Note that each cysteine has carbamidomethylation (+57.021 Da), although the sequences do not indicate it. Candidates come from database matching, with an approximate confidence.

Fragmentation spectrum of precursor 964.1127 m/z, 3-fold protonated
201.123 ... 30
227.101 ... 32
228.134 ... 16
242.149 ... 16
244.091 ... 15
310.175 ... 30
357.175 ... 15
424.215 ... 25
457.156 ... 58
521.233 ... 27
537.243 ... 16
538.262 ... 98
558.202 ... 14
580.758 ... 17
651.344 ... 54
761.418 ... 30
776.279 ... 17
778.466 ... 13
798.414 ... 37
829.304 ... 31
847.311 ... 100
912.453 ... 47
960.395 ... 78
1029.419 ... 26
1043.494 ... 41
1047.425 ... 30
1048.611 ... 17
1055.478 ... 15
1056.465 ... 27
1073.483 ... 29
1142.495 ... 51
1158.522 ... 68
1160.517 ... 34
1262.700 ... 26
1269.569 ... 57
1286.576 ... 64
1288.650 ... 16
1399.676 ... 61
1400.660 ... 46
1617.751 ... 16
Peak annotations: 310.175: y2 +YK, 424.215: y3 +N, 538.262: y4 +N, 651.344: y5 +I, 798.414: y6 +F, 912.453: y7 +N, 1043.494: y8 +M, 1158.522: y9 +D, 1286.576: y10 +Q, 1399.676: y11 +L, 1617.751: y13 +SM, 201.123: b2 +SL, 1047.425: b10, 1160.517: b11 +I, 521.233: y4-NH3, 1029.419: b10-H2O, 1142.495: b11-H2O, 227.101: int. PE, 228.134: int. IN, 242.149: int. LQ, 244.091: int. QD, 357.175: int. LQD, 457.156: int. PEDD, 558.202: int. PEDDT
First choice: SLPEDDTSMAILSMLQDMNFINNYK
Assignment confidence: 99%
Elemental formula: C124H196N30O43S3 | Monoisotopic mass: 2889.3235 Da | Precursor error: -2.5 ppm | Neutral mass: 2889.316 Da

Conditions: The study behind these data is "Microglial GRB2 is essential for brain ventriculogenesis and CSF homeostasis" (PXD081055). Sample source (organism): Mus musculus. The peptides come from proteins digested with trypsin. Spectra were recorded on Q Exactive Plus using HCD fragmentation.